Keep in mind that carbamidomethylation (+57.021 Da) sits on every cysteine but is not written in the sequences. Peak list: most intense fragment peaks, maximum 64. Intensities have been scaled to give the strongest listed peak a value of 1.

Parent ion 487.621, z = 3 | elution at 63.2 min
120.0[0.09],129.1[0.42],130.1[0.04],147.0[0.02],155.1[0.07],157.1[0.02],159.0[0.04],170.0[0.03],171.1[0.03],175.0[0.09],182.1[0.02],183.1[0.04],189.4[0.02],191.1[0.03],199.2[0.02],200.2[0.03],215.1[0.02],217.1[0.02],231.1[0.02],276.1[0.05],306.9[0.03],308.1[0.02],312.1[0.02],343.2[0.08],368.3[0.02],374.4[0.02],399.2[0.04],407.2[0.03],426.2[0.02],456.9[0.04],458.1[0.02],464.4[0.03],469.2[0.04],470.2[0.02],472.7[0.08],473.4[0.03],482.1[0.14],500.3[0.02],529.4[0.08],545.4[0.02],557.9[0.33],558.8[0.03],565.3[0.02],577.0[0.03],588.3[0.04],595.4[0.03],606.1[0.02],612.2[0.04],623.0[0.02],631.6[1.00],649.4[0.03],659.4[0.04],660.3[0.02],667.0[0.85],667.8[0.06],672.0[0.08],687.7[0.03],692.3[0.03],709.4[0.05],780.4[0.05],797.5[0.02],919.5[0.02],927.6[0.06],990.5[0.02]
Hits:
1. KAFGLFANLRPAR: 99%
Mods: none
Elemental formula: C68H109N21O15
Calculated mass: 1459.8412 Da
Share of listed intensity explained: 55%
Cleavages seen: 7 of 12
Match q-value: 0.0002
Measured neutral mass: 1459.841 Da
Identified fragments: 175.0 y1, 343.2 y3, 797.5 y7, 399.2 y7²⁺, 529.4 y9²⁺, 557.9 y10²⁺, 631.6 y11²⁺, 667.0 y12²⁺, 200.2 b2, 182.1 b2-H2O, 183.1 b2-NH3, 120.0 imm(F)

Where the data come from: Organisms in this study: Rhizobium sp. Leaf68 and Sphingomonas sp. Leaf257. Protease for the digest: trypsin. Acquisition: HCD on Orbitrap Fusion. Fragment tolerance: 0.5 m/z.